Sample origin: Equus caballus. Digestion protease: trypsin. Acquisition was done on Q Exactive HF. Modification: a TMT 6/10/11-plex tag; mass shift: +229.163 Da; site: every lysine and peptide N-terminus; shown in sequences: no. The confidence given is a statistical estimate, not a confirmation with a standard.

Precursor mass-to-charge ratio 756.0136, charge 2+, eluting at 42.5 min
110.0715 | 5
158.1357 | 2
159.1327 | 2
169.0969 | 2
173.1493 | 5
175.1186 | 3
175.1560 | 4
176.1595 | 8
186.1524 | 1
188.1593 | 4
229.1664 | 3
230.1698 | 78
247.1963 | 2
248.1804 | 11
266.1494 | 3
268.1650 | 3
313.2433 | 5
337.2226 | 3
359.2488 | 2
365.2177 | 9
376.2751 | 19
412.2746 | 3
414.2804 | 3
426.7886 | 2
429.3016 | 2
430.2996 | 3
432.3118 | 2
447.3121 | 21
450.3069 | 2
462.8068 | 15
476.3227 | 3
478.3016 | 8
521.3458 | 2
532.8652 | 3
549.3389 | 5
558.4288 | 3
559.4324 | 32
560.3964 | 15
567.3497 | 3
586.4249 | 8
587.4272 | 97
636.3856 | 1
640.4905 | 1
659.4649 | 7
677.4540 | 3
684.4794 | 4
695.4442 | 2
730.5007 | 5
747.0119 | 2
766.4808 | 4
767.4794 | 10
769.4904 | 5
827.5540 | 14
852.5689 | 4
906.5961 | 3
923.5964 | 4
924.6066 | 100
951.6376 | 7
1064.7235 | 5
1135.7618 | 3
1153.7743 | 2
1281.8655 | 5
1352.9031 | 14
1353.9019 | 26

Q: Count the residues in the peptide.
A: The peptide has 8 residues.

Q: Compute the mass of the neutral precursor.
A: 1510.013 Da, where the mass equals 2 times (m/z − 1.00728).

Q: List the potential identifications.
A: KPPAVIAK [high]

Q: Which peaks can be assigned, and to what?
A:
mz,ion
169.0969,internal-PA
230.1698,intact tag
266.1494,internal-PPA
268.1650,internal-PAV
359.2488,y1-NH3
365.2177,internal-PPAV
376.2751,y1
414.2804,y6++
426.7886,b4++
429.3016,y2-H2O
447.3121,y2
462.8068,y7++
476.3227,b5++
478.3016,internal-PPAVI
532.8652,b6++
549.3389,internal-PPAVIA
559.4324,a1
560.3964,y3
587.4272,b1
659.4649,y4
684.4794,b2
730.5007,y5
747.0119,precursor-H2O++
827.5540,y6
852.5689,b4
924.6066,y7
951.6376,b5
1064.7235,b6
1135.7618,b7

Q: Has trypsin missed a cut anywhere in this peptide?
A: No site was missed.

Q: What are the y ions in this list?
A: y1, y2, y3, y4, y5, y6 and y7.

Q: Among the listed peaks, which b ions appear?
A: b1, b2, b4, b5, b6 and b7.